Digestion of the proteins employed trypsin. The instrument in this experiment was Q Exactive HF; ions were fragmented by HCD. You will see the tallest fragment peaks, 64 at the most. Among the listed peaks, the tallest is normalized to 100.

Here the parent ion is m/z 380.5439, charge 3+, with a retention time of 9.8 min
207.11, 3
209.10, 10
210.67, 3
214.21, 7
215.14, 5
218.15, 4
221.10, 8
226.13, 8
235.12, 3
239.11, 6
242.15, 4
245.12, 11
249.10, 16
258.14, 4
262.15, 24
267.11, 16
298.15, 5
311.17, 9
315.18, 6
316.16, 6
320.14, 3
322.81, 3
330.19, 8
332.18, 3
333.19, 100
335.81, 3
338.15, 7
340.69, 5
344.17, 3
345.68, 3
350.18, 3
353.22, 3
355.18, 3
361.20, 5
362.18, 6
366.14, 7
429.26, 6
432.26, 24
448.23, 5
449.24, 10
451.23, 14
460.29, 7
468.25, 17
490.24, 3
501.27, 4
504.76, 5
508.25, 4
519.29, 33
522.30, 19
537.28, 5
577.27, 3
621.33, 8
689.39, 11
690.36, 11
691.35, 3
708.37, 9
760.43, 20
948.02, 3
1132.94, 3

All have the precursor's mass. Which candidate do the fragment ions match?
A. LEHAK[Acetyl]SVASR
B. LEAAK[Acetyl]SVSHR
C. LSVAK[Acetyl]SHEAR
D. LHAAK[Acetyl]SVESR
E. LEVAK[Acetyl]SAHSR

The answer is A, LEHAK[Acetyl]SVASR. For the b and y ions, the match counts are 11 for A, 1 for B, 0 for C, 1 for D and 2 for E.

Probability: 99%
Peak identities: y2 +SR at 262.15, y3 +A at 333.19, y4 +V at 432.26, y5 +S at 519.29, y6 +K[Acetyl] at 689.39, y7 +A at 760.43, y8^2 +H at 449.24, b4 at 451.23, b5 +K[Acetyl] at 621.33, b5^2 at 311.17, b6 +S at 708.37, y2-17 at 245.12, y3-18 at 315.18, y3-17 at 316.16, y5-18 at 501.27, y9-18^2 at 504.76, b3-18 at 362.18, b6-18 at 690.36, b6-17 at 691.35, b6-18^2 at 345.68, a2 at 215.14, int HA at 209.10, int EH-28 at 239.11, int AK[Acetyl] at 242.15, int EH-18 at 249.10, int K[Acetyl]S at 258.14, int EH at 267.11, int EHA-18 at 320.14, int EHA at 338.15, int EHAK[Acetyl] at 508.25